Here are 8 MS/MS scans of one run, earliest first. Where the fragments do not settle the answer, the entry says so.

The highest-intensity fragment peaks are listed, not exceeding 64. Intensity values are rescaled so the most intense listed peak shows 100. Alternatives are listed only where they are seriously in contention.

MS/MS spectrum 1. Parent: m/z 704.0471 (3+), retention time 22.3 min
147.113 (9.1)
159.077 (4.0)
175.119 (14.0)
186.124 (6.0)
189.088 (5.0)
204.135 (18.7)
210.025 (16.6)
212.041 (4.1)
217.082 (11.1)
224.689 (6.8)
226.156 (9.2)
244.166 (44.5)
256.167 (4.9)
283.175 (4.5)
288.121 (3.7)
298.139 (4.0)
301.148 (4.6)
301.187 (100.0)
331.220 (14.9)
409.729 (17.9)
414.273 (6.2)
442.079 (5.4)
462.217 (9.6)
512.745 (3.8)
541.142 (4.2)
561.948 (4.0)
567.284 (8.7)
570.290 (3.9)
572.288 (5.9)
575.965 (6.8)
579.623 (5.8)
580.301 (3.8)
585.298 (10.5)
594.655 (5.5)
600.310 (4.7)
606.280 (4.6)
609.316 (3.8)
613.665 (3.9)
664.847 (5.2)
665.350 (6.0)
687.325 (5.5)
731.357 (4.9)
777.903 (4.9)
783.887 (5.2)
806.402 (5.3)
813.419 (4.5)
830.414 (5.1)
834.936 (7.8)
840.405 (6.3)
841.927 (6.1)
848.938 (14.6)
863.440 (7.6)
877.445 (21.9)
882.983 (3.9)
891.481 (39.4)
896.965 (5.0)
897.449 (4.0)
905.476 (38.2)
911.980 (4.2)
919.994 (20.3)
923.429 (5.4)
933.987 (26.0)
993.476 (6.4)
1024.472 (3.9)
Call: RVAEETTRAEGKPEAALPK[Carbamidomethyl], probability 40%; or another sequence or form, probability 60%
What each peak is: 186.12 -> y1-H2O, 204.14 -> y1, 256.17 -> int(AAL), 283.18 -> y2-H2O, 298.14 -> int(PEA), 301.19 -> y2, 414.27 -> y3, 567.28 -> b5-H2O, 572.29 -> b10²⁺, 585.30 -> b5, 664.85 -> b12²⁺, 665.35 -> b12²⁺ isotope, 777.90 -> b14²⁺, 813.42 -> b15²⁺, 848.94 -> b16²⁺, 896.97 -> b17-NH3²⁺, 905.48 -> b17²⁺

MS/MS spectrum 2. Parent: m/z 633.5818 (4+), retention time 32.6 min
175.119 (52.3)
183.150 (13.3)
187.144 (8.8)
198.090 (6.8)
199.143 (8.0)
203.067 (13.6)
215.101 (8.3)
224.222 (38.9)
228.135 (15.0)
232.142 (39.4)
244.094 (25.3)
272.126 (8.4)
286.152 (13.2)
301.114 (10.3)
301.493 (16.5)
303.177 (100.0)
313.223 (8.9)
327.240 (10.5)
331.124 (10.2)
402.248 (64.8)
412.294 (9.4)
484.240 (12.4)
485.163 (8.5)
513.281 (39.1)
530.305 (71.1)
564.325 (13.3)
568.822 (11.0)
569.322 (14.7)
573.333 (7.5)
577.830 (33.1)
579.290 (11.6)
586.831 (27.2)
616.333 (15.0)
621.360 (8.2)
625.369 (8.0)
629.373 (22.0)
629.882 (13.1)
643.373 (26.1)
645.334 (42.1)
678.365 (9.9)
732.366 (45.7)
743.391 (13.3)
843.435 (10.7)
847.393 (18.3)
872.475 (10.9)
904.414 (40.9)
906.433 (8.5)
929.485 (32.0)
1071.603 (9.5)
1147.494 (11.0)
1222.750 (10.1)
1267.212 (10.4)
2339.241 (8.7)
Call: KVVITK[Carbamidomethyl]DETTIVDGAGDSDQVAGR, probability 35%; or [Carbamidomethyl]-KVVITKDETTIVDGAGDSDQVAGR, probability 20%; or KVVITKDE[Carbamidomethyl]TTIVDGAGDSDQVAGR, probability 5%; or KVVITKD[Carbamidomethyl]ETTIVDGAGDSDQVAGR, probability 5%; or another sequence or form, probability 35%
These differ only in where the modification sits.
What each peak is for the first candidate: 175.12 -> y1, 199.14 -> int(VV), 203.07 -> int(DS), 228.14 -> int(QV), 232.14 -> y2, 244.09 -> int(DQ), 272.13 -> int(VDG), 286.15 -> y3-NH3, 301.11 -> int(DGAG), 303.18 -> y3, 327.24 -> b3, 331.12 -> int(SDQ), 402.25 -> y4, 513.28 -> y5-NH3, 530.31 -> y5, 577.83 -> b10-H2O²⁺, 586.83 -> b10²⁺, 643.37 -> b11²⁺, 645.33 -> y6, 732.37 -> y7, 847.39 -> y8, 904.41 -> y9, 1071.60 -> b9, 1147.49 -> y12

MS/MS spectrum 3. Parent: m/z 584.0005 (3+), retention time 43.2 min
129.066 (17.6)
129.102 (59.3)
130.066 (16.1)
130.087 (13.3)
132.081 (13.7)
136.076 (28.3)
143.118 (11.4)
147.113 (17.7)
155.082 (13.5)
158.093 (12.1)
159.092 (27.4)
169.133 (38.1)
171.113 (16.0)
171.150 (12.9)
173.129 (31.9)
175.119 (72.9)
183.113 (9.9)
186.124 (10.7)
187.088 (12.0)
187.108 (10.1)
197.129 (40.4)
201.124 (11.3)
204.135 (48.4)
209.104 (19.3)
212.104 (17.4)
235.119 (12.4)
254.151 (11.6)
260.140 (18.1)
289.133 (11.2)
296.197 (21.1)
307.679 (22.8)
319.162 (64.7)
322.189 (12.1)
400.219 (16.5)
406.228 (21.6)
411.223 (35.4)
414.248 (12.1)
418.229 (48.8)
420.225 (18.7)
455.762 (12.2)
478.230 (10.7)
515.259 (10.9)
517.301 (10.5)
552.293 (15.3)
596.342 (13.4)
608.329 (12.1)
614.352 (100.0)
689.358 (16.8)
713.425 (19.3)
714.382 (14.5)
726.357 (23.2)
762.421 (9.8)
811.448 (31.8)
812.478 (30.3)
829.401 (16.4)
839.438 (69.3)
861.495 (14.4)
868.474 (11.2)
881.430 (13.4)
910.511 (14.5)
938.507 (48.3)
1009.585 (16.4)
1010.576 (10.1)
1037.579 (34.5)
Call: AGETRPNLVVVPVVN[Deamidated]GK, probability 99%
Elemental formula: C77H132N22O24
Error: +0.7 ppm
Backbone bonds with an ion: 12 of 16
Stretches of unproven order: A1-G2, E3-R5, P6-N7
What each peak is: 129.07 -> b2, 129.10 -> y1-H2O, 130.09 -> y1-NH3, 147.11 -> y1, 169.13 -> int(VP-CO), 186.12 -> y2-H2O, 187.11 -> y2-NH3, 197.13 -> int(VP), 204.14 -> y2, 212.10 -> int(PN), 296.20 -> int(VVP), 307.68 -> y6²⁺, 319.16 -> y3, 400.22 -> y4-H2O, 411.22 -> b8-H2O²⁺, 418.23 -> y4, 420.23 -> b8²⁺, 515.26 -> b5, 517.30 -> y5, 614.35 -> y6, 713.43 -> y7, 726.36 -> b7, 811.45 -> a8, 812.48 -> y8, 839.44 -> b8, 910.51 -> a9, 938.51 -> b9, 1009.59 -> a10, 1037.58 -> b10

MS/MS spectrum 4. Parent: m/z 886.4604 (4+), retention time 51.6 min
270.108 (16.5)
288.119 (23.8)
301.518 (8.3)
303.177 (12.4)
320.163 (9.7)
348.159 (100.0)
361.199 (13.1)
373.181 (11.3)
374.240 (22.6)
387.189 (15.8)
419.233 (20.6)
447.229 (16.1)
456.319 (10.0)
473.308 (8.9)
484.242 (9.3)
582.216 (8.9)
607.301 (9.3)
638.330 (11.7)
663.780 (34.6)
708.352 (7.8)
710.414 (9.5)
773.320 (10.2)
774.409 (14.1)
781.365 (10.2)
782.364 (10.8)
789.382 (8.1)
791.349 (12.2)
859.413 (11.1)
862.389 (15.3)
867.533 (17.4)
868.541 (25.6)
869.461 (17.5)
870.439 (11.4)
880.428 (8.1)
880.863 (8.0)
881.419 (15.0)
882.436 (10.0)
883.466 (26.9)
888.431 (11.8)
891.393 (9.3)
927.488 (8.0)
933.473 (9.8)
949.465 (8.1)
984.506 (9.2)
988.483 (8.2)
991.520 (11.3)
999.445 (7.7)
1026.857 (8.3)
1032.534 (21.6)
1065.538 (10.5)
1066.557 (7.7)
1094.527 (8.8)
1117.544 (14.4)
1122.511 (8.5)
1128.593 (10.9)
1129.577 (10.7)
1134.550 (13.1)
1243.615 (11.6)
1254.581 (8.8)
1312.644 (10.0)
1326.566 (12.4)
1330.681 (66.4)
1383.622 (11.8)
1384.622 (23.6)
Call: SM[Oxidation]IVPAMLGHTIAVHN[Deamidated]GKTHVPVFVTESMVGHK picked at isotope +1, probability 60%; or another sequence or form, probability 40%
What each peak is: 320.16 -> a3, 348.16 -> b3, 419.23 -> a4, 447.23 -> b4, 607.30 -> int(PAMLGH), 888.43 -> y8, 984.51 -> y18²⁺, 1032.53 -> y29³⁺, 1065.54 -> y30³⁺, 1117.54 -> y10-NH3, 1129.58 -> y21-NH3²⁺, 1134.55 -> y10, 1330.68 -> y12

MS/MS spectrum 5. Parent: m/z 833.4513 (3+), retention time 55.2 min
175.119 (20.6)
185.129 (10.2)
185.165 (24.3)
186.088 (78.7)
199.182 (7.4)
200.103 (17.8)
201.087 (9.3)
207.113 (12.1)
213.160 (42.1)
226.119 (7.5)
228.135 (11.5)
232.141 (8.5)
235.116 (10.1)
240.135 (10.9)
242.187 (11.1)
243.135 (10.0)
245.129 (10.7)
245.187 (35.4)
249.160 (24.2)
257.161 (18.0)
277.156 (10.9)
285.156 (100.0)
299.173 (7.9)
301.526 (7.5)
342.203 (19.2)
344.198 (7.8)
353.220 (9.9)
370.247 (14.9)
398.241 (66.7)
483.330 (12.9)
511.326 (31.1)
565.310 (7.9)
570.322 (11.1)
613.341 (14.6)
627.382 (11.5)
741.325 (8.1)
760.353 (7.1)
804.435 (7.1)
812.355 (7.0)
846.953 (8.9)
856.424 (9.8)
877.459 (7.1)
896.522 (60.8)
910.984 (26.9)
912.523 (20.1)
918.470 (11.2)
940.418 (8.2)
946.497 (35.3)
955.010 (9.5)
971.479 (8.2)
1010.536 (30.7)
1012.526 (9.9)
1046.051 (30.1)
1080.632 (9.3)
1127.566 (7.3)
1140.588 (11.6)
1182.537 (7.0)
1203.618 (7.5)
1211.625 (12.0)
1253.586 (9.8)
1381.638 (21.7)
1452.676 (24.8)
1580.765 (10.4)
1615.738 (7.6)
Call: GQVIIKPGSVTPHTEFEAQAYIL, probability 90%
Elemental formula: C115H180N28O34
Error: +4.2 ppm
Backbone bonds with an ion: 9 of 22
Stretches of unproven order: G1-Q2, K6-E17
What each peak is: 185.17 -> int(VI-CO), 186.09 -> b2, 200.10 -> int(AQ), 201.09 -> int(EA), 213.16 -> int(VI), 228.14 -> int(QV), 242.19 -> int(IK), 245.19 -> y2, 249.16 -> int(YI-CO), 257.16 -> a3, 277.16 -> int(YI), 285.16 -> b3, 370.25 -> a4, 398.24 -> b4, 483.33 -> a5, 511.33 -> b5, 741.33 -> int(PHTEFE), 910.98 -> b17²⁺, 946.50 -> b18²⁺, 1010.54 -> b19²⁺, 1046.05 -> b20²⁺

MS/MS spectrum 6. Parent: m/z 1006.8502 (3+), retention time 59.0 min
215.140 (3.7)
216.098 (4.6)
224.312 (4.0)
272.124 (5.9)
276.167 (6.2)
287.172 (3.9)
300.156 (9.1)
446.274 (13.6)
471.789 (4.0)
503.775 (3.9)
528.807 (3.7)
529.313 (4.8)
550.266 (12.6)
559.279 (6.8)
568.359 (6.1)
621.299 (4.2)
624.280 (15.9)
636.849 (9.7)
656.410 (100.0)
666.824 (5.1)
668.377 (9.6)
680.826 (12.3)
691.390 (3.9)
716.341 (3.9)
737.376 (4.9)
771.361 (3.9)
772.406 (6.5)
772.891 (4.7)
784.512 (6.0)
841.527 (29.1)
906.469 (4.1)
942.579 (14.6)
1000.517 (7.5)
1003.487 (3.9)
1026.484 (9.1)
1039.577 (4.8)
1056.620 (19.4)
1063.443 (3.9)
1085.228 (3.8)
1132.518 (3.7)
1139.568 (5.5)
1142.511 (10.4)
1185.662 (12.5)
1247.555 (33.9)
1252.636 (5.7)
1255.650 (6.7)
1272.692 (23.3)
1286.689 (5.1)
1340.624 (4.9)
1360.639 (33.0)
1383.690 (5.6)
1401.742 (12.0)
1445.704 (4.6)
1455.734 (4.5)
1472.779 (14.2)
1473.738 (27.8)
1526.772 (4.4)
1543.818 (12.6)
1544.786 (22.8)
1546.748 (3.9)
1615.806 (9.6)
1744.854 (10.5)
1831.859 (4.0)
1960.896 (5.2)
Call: IADAFEERAEDLIAAESENTGKPIGLTR picked at isotope +2, probability 50%; or IADAFEERAEDLIAAESENTGKPLGLTR picked at isotope +2, probability 50%
The I/L forms fit the peaks equally well.
What each peak is for the first candidate: 215.14 -> int(LT), 216.10 -> int(NT), 272.12 -> int(AAE), 276.17 -> y2, 287.17 -> int(TGK), 300.16 -> b3, 446.27 -> y4, 471.79 -> y9²⁺, 528.81 -> y10²⁺, 529.31 -> y10²⁺ isotope, 624.28 -> b11²⁺, 636.85 -> y12²⁺, 656.41 -> y6, 680.83 -> b12²⁺, 737.38 -> b13²⁺, 772.41 -> y15²⁺, 772.89 -> b14²⁺, 784.51 -> y7, 841.53 -> y8, 906.47 -> y25³⁺, 942.58 -> y9, 1000.52 -> p-NH3³⁺, 1003.49 -> b9, 1039.58 -> y10-NH3, 1056.62 -> y10, 1132.52 -> b10, 1185.66 -> y11, 1247.56 -> b11, 1255.65 -> y12-NH3, 1272.69 -> y12, 1360.64 -> b12, 1401.74 -> y13, 1455.73 -> b13-H2O, 1472.78 -> y14, 1473.74 -> b13, 1526.77 -> b14-H2O, 1543.82 -> y15, 1544.79 -> b14, 1615.81 -> b15, 1744.85 -> b16, 1831.86 -> b17, 1960.90 -> b18

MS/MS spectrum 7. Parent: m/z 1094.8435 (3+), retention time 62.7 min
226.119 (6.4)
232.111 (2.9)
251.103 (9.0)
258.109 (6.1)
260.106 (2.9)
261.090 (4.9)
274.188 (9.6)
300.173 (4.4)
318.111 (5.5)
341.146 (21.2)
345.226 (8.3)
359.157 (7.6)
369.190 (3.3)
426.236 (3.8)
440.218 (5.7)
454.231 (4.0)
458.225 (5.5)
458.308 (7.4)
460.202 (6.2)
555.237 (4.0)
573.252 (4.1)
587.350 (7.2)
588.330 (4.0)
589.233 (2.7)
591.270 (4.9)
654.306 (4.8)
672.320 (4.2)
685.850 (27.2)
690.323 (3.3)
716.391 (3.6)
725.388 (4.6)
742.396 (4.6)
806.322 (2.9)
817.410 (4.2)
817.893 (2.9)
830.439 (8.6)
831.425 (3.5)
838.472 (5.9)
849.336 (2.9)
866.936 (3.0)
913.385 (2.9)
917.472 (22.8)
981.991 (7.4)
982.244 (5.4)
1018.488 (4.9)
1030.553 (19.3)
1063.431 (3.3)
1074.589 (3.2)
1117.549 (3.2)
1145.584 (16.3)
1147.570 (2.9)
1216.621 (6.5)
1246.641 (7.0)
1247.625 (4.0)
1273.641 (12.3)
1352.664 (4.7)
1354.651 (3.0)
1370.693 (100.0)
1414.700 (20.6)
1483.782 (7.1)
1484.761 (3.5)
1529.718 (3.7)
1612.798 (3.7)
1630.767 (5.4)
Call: STSTVDVDEFEAAEGMELPGADLSNEELAVR picked at isotope +1, probability 99%
Elemental formula: C137H217N35O56S
Backbone bonds with an ion: 15 of 30
Stretches of unproven order: S1-D6, D8-E17, V30-R31
What each peak is: 226.12 -> int(PGA), 258.11 -> b3-H2O, 261.09 -> int(ME), 274.19 -> y2, 318.11 -> int(EGM), 341.15 -> int(PGAD), 345.23 -> y3, 359.16 -> b4-H2O, 454.23 -> int(PGADL), 458.23 -> b5-H2O, 458.31 -> y4, 573.25 -> b6-H2O, 587.35 -> y5, 591.27 -> b6, 672.32 -> b7-H2O, 685.85 -> y13²⁺, 690.32 -> b7, 716.39 -> y6, 742.40 -> y14²⁺, 830.44 -> y7, 917.47 -> y8, 1030.55 -> y9, 1145.58 -> y10, 1216.62 -> y11, 1273.64 -> y12, 1370.69 -> y13, 1483.78 -> y14

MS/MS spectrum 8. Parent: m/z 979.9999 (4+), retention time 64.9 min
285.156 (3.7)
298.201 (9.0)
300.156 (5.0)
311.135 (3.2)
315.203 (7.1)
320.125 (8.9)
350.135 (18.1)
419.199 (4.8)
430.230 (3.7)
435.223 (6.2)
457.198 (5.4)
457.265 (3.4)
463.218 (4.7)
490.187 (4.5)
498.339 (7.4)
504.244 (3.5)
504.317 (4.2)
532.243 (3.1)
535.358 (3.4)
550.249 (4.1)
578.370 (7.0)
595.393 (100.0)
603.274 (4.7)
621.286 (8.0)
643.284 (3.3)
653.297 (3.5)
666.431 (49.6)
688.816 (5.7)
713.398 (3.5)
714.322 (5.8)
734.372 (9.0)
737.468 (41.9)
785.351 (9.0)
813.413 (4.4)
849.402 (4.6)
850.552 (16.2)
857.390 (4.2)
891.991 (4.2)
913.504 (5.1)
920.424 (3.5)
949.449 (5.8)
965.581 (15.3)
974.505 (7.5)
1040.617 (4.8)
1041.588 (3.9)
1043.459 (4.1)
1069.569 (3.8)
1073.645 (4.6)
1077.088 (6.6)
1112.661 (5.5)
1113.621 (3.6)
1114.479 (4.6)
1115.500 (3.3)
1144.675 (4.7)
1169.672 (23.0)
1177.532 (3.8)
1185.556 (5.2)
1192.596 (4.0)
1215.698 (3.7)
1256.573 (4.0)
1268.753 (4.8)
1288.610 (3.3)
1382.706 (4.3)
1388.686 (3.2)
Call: YADLSALDAEQQAAAADDLKEQEQAVGFDLAAPPLLR picked at isotope +3, probability 90%
Elemental formula: C171H269N45O60
Backbone bonds with an ion: 17 of 36
Stretches of unproven order: Y1-D3, E10-Q11, Q12-A25, P34-R37
What each peak is: 285.16 -> int(AAAA), 298.20 -> y5²⁺, 300.16 -> int(ADL), 320.13 -> int(GFD), 350.14 -> b3, 435.22 -> a4, 463.22 -> b4, 498.34 -> y4, 532.24 -> b5-H2O, 550.25 -> b5, 578.37 -> y5-NH3, 595.39 -> y5, 603.27 -> b6-H2O, 621.29 -> b6, 666.43 -> y6, 734.37 -> b7, 737.47 -> y7, 849.40 -> b8, 850.55 -> y8, 920.42 -> b9, 965.58 -> y9, 1112.66 -> y10, 1169.67 -> y11, 1177.53 -> b11, 1268.75 -> y12

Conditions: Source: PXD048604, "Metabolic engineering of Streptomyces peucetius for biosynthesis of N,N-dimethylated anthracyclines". This one is from Streptomyces peucetius subsp. caesius. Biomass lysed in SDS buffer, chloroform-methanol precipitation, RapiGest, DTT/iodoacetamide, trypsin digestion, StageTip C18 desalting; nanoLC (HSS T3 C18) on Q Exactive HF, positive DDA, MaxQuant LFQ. Proteins were cut into peptides with trypsin. Mass spectrometer: Q Exactive HF. Fragmentation method: HCD.